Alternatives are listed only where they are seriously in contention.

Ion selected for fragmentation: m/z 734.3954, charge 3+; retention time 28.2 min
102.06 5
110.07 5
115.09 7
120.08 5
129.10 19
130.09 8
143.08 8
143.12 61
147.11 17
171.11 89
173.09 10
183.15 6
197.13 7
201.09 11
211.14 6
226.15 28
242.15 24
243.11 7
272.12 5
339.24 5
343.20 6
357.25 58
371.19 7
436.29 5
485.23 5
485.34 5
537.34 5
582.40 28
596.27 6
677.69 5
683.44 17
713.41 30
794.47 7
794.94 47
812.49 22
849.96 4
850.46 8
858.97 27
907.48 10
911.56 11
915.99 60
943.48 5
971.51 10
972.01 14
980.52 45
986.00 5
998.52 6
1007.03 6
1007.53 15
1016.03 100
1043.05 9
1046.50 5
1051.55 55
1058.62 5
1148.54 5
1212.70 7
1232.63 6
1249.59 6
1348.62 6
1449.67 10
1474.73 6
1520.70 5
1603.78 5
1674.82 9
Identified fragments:
  1016.03 y18++
  171.11 b2+
  143.12 a2+
  915.99 y16++
  357.25 y3+
  1051.55 y19++
  794.94 y14++
  980.52 y17++
  713.41 y13++
  226.15 internal PK
  582.40 y5+
  858.97 y15++
  242.15 b3+
  812.49 y7+
  129.10 y1-H2O+
  683.44 y6+
  147.11 y1+
  1007.53 y18-NH3++
  972.01 y17-NH3++
  201.09 internal AE
  911.56 y8+
  907.48 y16-NH3++
  173.09 internal AE-CO
  1043.05 y19-NH3++
  143.08 internal AA
  130.09 y1-NH3+
  850.46 y15-NH3++
  371.19 b4+
  794.47 y7-H2O+
  1212.70 y11+
  243.11 internal NQ
  115.09 internal AA-CO
  211.14 internal PI
  183.15 internal PI-CO
  343.20 a4+
  596.27 b6-NH3+
  1007.03 y18-H2O++
  272.12 internal AAE
  1046.50 b10+
  436.29 internal PKPI
  102.06 imm. E
  485.23 b5+
  339.24 y3-H2O+
  120.08 imm. F
  1058.62 y9+
  677.69 y18+++
  485.34 y4+
  849.96 y15-H2O++
Proposed peptide: VAAENQYGRGPFVETPKPIK (99%)
Modifications: none
Calculated monoisotopic mass: 2200.1641 Da
Share of listed intensity explained: 90%
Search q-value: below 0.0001
Neutral mass: 2200.164 Da
Order not fixed by the main ion series: G8-R9, P18-I19

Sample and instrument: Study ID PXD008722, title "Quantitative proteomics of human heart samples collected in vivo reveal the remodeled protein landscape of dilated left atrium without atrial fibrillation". The sample material stems from Homo sapiens. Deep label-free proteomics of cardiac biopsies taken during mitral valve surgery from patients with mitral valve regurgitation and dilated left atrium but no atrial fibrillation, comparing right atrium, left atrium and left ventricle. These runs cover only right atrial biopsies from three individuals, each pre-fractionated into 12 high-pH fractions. Conditions of this sample: material: right atrium biopsy; clinical group: mitral valve regurgitation; fraction: 6. Proteins were digested with trypsin. Note that the data were acquired on Q Exactive with HCD fragmentation.